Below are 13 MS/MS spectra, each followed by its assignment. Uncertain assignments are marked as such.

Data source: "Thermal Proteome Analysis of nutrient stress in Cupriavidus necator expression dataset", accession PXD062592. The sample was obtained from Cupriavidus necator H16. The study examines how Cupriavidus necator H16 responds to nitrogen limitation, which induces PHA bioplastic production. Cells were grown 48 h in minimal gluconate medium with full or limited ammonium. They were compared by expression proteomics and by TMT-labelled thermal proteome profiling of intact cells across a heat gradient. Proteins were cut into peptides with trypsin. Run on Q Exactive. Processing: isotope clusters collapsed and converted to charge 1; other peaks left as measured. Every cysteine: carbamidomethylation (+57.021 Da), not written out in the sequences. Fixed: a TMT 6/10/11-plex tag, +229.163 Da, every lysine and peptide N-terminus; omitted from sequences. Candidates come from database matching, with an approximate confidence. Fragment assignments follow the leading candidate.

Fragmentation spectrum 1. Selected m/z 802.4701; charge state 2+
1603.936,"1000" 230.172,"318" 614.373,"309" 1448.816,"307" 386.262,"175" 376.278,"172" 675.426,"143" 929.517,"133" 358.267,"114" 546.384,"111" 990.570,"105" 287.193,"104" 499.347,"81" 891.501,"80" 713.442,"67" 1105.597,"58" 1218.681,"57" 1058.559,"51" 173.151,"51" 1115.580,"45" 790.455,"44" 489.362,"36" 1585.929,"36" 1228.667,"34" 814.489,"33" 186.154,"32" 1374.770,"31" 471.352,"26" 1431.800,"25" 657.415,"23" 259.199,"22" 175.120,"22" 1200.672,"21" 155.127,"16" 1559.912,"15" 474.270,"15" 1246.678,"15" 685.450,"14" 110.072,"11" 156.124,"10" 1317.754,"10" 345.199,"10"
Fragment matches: y1 = 376.278 | y2 = 489.362 | y3 = 546.384 | y4 = 675.426 | y5 = 790.455 | y6 = 891.501 | y7 = 990.570 | y8 = 1105.597 | y9 = 1218.681 | y10 = 1317.754 | b1 = 287.193 | b2 = 386.262 | b3 = 499.347 | b4 = 614.373 | b5 = 713.442 | b6 = 814.489 | b7 = 929.517 | b8 = 1058.559 | b9 = 1115.580 | b10 = 1228.667 | y4-H2O = 657.415 | y9-H2O = 1200.672 | a1 = 259.199 | a2 = 358.267 | a3 = 471.352 | a5 = 685.450 | precursor = 1603.936 | cleaved tag = 230.172
Shortlist:
1) GVIDVTDEGLK (confidence 0.99)
Bond coverage: 10 of 10

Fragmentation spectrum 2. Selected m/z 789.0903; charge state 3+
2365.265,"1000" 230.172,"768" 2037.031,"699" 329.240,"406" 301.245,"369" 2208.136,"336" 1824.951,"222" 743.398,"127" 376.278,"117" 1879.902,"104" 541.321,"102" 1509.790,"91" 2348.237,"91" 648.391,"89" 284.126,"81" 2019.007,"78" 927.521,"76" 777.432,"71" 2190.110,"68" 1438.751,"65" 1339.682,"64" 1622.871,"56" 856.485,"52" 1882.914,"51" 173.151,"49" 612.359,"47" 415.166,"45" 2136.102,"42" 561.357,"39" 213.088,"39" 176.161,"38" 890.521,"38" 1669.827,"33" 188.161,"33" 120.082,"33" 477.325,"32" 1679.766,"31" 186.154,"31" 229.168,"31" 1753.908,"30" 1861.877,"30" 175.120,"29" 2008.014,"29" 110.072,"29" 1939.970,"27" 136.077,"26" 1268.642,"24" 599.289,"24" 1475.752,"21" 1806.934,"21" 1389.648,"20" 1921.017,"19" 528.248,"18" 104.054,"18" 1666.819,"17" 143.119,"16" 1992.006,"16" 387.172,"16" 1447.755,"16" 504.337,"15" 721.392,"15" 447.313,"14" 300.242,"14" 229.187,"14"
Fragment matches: none made
Shortlist: none found

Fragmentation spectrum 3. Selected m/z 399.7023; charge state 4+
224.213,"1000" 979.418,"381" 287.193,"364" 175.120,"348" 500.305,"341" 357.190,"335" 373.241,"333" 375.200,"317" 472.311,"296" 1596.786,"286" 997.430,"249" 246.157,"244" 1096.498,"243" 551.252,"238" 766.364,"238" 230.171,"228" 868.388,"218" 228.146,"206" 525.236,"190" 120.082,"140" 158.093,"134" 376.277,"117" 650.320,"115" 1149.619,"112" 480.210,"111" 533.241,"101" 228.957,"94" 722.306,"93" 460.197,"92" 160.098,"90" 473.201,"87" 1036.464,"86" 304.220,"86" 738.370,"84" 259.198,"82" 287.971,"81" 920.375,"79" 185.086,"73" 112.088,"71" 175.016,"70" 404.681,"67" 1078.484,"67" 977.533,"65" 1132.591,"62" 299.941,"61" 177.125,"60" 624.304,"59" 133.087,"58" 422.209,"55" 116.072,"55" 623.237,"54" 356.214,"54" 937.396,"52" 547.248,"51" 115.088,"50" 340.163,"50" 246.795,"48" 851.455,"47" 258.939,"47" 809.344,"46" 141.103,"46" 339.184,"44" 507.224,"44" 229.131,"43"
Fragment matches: y1 = 175.120 | y2 = 246.157 | y3 = 375.200 | y5 = 547.248 | y9 = 997.430 | y10 = 1096.498 | b1 = 287.193 | b3 = 500.305 | b5 = 766.364 | y1-NH3 = 158.093 | y2-H2O = 228.146 | y2-NH3 = 229.131 | y3-H2O = 357.190 | y4-NH3 = 473.201 | y9-H2O = 979.418 | y10-H2O = 1078.484 | a1 = 259.198 | a2 = 373.241 | a3 = 472.311 | a5 = 738.370 | imm(R-NH3) = 112.088 | cleaved tag = 230.171
Shortlist:
1) GNVVELVAGDEAR with a calcium ion in place of two protons (+37.947 Da) (unlocalised) (confidence 0.90)

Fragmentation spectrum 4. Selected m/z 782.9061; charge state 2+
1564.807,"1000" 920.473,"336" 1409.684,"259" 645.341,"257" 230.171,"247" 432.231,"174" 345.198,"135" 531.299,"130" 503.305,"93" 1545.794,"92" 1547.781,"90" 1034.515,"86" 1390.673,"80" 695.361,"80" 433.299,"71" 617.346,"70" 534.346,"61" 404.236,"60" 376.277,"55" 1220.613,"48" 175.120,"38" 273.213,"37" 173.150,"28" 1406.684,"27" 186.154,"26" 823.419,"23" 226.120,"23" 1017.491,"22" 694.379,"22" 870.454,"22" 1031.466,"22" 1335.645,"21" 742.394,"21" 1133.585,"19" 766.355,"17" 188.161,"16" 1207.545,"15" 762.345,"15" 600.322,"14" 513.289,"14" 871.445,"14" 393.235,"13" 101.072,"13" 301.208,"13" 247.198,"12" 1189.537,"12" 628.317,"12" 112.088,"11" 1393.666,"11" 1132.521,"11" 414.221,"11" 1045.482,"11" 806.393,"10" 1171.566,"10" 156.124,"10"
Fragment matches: y1 = 376.277 | y2 = 433.299 | y3 = 534.346 | y4 = 694.379 | y5 = 823.419 | y6 = 920.473 | y7 = 1034.515 | y8 = 1133.585 | y9 = 1220.613 | b1 = 345.198 | b2 = 432.231 | b3 = 531.299 | b4 = 645.341 | b5 = 742.394 | b6 = 871.445 | b7 = 1031.466 | b8 = 1132.521 | b9 = 1189.537 | y5-NH3 = 806.393 | y7-NH3 = 1017.491 | b2-H2O = 414.221 | b3-H2O = 513.289 | b4-NH3 = 628.317 | a2 = 404.236 | a3 = 503.305 | a4 = 617.346 | precursor = 1564.807 | cleaved tag = 230.171
Shortlist:
1) DSVNPQ(+0.98)CTGK (confidence 0.99)
Bond coverage: 9 of 9

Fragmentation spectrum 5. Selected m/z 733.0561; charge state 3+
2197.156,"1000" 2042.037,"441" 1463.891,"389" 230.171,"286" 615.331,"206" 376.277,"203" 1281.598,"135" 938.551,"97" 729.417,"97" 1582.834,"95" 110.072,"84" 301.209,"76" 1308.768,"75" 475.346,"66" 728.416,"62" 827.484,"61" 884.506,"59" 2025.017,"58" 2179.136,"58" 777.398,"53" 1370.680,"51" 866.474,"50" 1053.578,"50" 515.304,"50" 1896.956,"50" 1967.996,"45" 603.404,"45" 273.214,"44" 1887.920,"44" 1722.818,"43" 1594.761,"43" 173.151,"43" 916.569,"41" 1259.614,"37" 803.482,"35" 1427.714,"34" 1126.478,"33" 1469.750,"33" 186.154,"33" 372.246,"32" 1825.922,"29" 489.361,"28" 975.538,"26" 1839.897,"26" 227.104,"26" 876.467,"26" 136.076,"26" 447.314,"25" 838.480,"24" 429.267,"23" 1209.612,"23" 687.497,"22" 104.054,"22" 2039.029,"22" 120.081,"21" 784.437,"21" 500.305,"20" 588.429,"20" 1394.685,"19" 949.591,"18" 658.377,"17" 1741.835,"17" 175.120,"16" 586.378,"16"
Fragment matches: y1 = 376.277 | y2 = 475.346 | y3 = 603.404 | y5 = 803.482 | y6 = 916.569 | y7 = 1053.578 | y10 = 1370.680 | y11 = 1469.750 | y12 = 1582.834 | y15 = 1825.922 | y16 = 1896.956 | b1 = 301.209 | b2 = 372.246 | b3 = 429.267 | b4 = 500.305 | b5 = 615.331 | b6 = 728.416 | b7 = 827.484 | b8 = 884.506 | b11 = 1281.598 | b12 = 1394.685 | b14 = 1594.761 | b15 = 1722.818 | y3-NH3 = 586.378 | a1 = 273.214 | precursor = 2197.156 | imm(M) = 104.054 | cleaved tag = 230.171
Shortlist:
1) AAGADIVGMEDLAEQVK with a sodium ion in place of a proton (+21.982 Da); the site is not settled (confidence 0.90)

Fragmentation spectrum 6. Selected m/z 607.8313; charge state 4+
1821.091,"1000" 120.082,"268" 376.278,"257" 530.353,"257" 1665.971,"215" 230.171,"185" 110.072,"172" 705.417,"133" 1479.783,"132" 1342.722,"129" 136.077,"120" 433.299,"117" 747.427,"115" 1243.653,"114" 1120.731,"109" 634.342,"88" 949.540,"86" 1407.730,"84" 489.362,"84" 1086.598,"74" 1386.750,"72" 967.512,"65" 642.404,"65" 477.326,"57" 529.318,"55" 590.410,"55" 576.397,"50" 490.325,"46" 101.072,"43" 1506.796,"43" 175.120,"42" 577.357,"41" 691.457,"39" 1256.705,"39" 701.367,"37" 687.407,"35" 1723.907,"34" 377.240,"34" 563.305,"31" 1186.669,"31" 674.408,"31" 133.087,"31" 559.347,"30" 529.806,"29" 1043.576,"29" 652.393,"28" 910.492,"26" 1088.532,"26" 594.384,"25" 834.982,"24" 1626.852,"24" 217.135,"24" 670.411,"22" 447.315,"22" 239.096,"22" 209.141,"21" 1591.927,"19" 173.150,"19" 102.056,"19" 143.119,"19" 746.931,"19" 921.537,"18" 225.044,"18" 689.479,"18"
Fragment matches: y1 = 376.278 | y2 = 433.299 | y3 = 530.353 | y5 = 674.408 | y10 = 1243.653 | y11 = 1342.722 | y12 = 1479.783 | y13 = 1626.852 | y14 = 1723.907 | b1 = 377.240 | b2 = 490.325 | b3 = 577.357 | b4 = 705.417 | b6 = 949.540 | b7 = 1086.598 | b9 = 1256.705 | b10 = 1407.730 | b11 = 1506.796 | b3-H2O = 559.347 | b4-H2O = 687.407 | imm(Q) = 101.072 | imm(H) = 110.072 | imm(F) = 120.082 | cleaved tag = 230.171
Shortlist:
1) FLSQPFHVAEVFTGSPGK + a sodium ion in place of a proton (+21.982 Da) (site open) (confidence 0.90)

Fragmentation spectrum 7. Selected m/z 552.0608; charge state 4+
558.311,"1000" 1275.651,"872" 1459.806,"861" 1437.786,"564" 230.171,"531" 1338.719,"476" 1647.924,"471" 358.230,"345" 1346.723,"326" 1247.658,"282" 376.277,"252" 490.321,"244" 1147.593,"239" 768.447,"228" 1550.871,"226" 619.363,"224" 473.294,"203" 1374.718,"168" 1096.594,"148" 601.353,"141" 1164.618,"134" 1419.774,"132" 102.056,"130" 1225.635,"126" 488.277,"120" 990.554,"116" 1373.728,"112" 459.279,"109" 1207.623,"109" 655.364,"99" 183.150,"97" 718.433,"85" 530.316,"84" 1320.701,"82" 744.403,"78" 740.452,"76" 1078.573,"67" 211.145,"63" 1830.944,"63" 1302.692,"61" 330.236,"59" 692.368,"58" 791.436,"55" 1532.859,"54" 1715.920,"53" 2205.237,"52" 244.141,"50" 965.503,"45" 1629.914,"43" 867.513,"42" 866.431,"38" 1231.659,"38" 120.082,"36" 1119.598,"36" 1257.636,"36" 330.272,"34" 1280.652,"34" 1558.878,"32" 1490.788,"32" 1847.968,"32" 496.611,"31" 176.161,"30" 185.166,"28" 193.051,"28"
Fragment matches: y1 = 376.277 | y2 = 490.321 | y3 = 619.363 | y4 = 718.433 | y8 = 1225.635 | y9 = 1338.719 | y10 = 1437.786 | y11 = 1550.871 | y12 = 1647.924 | b1 = 358.230 | b3 = 558.311 | b4 = 655.364 | b5 = 768.447 | b6 = 867.513 | b8 = 1147.593 | b9 = 1275.651 | b10 = 1374.718 | b13 = 1715.920 | y2-NH3 = 473.294 | y3-H2O = 601.353 | y8-H2O = 1207.623 | y9-H2O = 1320.701 | y10-H2O = 1419.774 | y11-H2O = 1532.859 | y12-H2O = 1629.914 | b9-H2O = 1257.636 | a1 = 330.236 | a2 = 459.279 | a3 = 530.316 | a5 = 740.452 | a8 = 1119.598 | a9 = 1247.658 | a10 = 1346.723 | precursor = 2205.237 | int(PL-CO) = 183.150 | int(PL) = 211.145 | imm(E) = 102.056 | cleaved tag = 230.171
Shortlist:
1) QEAPLVLEQVLVENK and a calcium ion in place of two protons (+37.947 Da), position not fixed by the fragments (confidence 0.90)

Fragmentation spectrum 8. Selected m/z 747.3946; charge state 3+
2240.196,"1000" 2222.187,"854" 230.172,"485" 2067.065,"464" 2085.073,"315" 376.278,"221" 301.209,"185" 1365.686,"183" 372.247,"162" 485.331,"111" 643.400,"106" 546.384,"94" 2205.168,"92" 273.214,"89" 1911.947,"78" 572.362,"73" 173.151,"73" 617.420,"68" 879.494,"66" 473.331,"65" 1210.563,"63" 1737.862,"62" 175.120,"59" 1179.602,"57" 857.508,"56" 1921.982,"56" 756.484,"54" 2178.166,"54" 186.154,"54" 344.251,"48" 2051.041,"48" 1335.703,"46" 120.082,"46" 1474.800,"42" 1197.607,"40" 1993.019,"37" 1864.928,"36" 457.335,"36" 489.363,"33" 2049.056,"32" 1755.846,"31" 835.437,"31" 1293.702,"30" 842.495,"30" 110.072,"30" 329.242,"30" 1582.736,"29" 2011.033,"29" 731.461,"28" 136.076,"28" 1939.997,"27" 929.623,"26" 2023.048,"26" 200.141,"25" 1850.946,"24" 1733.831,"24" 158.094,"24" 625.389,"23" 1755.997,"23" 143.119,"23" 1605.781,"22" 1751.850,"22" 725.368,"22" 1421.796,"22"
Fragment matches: y1 = 376.278 | y2 = 489.363 | y3 = 546.384 | y4 = 617.420 | y5 = 731.461 | y15 = 1755.846 | y17 = 1939.997 | b1 = 301.209 | b2 = 372.247 | b3 = 485.331 | b4 = 572.362 | b5 = 643.400 | b6 = 756.484 | b16 = 1751.850 | b17 = 1864.928 | y6-NH3 = 842.495 | y15-H2O = 1737.862 | y16-H2O = 1850.946 | y17-H2O = 1921.982 | b5-H2O = 625.389 | b16-H2O = 1733.831 | a1 = 273.214 | a2 = 344.251 | a3 = 457.335 | cleaved tag = 230.172
Shortlist:
1) AAISALTGENADQNAGIK and a potassium ion in place of a proton (+37.956 Da), position not fixed by the fragments (confidence 0.90)

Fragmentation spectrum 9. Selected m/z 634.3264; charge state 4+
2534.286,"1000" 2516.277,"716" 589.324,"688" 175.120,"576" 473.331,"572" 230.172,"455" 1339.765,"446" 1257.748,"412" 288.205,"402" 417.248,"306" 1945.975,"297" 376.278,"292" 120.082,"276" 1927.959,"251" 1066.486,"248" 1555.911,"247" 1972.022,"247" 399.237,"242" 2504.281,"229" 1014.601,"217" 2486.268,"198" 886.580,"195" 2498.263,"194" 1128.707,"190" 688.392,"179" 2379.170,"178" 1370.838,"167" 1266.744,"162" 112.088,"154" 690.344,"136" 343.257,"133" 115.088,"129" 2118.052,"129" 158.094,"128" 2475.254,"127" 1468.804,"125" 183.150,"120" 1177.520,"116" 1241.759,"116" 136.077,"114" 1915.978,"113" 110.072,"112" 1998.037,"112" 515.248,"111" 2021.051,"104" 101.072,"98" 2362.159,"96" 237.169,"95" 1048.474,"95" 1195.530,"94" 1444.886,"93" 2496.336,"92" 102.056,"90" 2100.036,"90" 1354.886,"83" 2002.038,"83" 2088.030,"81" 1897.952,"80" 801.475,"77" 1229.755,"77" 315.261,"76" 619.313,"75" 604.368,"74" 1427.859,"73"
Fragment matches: none made
Shortlist: no reliable match

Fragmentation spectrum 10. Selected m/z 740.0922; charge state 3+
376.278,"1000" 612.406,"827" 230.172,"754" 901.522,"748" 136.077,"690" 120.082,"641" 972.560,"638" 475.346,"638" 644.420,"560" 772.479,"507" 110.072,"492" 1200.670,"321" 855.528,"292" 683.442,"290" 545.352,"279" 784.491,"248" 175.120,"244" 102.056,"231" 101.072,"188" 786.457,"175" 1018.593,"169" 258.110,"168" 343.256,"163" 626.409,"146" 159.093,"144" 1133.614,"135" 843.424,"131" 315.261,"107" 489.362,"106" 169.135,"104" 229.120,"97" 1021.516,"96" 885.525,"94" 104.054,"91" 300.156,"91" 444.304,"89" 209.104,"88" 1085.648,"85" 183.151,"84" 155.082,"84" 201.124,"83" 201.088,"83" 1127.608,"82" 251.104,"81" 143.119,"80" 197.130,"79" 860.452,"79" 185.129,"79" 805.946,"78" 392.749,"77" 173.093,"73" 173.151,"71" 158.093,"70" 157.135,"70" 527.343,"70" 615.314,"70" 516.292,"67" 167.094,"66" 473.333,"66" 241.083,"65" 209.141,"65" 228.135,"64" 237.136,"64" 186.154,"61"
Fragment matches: y1 = 376.278 | y2 = 475.346 | y3 = 612.406 | y4 = 683.442 | y5 = 784.491 | y5²⁺ = 392.749 | y6 = 855.528 | y7 = 1018.593 | y8 = 1133.614 | b1 = 343.256 | b2 = 444.304 | b3 = 545.352 | b4 = 644.420 | b5 = 772.479 | b6 = 901.522 | b7 = 972.560 | b8 = 1085.648 | b9 = 1200.670 | b3-H2O = 527.343 | b4-H2O = 626.409 | a1 = 315.261 | int(AT-H2O) = 155.082 | int(AI-CO) = 157.135 | int(AT) = 173.093 | int(AI) = 185.129 | int(Q(+0.98)A) = 201.088 | int(TV) = 201.124 | int(AH) = 209.104 | int(HV-CO) = 209.141 | int(VQ) = 228.135 | int(ID) = 229.120 | int(HV) = 237.136 | int(QQ(+0.98)) = 258.110 | int(AID) = 300.156 | imm(Q) = 101.072 | imm(H) = 110.072 | imm(Y) = 136.077 | cleaved tag = 230.172
Shortlist:
1) ITTVQQ(+0.98)AIDYATAHVK (confidence 0.90)
Bond coverage: 15 of 15

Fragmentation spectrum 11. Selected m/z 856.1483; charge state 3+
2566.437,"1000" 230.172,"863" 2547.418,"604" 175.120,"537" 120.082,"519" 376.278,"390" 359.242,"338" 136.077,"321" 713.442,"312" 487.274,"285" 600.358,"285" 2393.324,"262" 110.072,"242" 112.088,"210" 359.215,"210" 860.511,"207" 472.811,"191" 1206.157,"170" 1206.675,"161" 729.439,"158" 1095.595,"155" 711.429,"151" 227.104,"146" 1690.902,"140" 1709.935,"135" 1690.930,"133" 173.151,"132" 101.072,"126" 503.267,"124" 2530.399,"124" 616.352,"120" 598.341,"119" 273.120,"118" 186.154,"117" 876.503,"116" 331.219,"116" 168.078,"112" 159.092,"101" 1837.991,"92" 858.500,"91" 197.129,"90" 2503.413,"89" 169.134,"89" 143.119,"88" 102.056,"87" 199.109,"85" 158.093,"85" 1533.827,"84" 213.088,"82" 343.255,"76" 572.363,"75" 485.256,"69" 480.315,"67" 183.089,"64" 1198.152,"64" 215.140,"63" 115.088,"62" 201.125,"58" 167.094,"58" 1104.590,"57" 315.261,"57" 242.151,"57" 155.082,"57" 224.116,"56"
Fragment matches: none made
Shortlist: no reliable match

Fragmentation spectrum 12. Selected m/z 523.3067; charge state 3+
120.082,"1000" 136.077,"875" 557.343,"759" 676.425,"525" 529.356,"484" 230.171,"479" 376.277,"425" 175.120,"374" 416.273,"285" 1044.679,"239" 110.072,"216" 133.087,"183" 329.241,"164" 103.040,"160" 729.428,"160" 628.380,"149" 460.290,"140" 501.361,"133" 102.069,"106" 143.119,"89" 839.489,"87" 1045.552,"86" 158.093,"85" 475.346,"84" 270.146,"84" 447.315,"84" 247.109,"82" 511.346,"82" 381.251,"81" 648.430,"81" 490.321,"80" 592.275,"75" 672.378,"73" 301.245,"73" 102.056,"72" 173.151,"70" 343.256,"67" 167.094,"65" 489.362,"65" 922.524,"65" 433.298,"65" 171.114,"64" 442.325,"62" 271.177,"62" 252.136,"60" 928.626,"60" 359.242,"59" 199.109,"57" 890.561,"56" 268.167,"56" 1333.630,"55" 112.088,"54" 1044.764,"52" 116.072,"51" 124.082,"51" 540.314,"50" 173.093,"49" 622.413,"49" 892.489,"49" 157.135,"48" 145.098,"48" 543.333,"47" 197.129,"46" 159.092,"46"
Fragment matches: y1 = 175.120 | y3 = 359.242 | y4 = 460.290 | y5 = 557.343 | y6 = 628.380 | y7 = 729.428 | y8 = 892.489 | b1 = 329.241 | b2 = 416.273 | b3 = 529.356 | b4 = 676.425 | b5 = 839.489 | y1-NH3 = 158.093 | y2-NH3 = 271.177 | y5-NH3 = 540.314 | b3-H2O = 511.346 | b6-H2O = 922.524 | a1 = 301.245 | a3 = 501.361 | a4 = 648.430 | int(TA-CO) = 145.098 | int(PT-CO) = 171.114 | int(TA) = 173.093 | int(PT) = 199.109 | int(TAP-H2O) = 252.136 | int(TAP) = 270.146 | imm(R-NH3) = 112.088 | imm(F) = 120.082 | imm(Y) = 136.077 | cleaved tag = 230.171
Shortlist:
1) VSIFYTAPTAIR (confidence 0.99)
Bond coverage: 10 of 11

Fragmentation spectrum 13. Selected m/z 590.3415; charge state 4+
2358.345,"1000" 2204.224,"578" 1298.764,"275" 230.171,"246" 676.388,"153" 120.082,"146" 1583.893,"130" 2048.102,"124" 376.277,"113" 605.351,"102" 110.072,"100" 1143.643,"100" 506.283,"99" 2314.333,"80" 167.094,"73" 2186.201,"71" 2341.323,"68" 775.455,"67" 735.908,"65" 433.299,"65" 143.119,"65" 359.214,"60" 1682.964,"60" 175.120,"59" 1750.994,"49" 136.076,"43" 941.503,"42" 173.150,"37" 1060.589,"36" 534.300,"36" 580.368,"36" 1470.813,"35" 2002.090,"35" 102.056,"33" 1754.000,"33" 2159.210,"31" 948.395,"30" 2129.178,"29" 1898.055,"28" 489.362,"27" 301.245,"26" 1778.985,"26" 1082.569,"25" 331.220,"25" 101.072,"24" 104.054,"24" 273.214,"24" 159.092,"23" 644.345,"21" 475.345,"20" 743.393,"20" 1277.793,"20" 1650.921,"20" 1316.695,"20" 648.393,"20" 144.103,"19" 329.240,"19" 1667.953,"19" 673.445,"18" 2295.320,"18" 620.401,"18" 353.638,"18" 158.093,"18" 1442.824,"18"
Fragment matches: none made
Shortlist: none found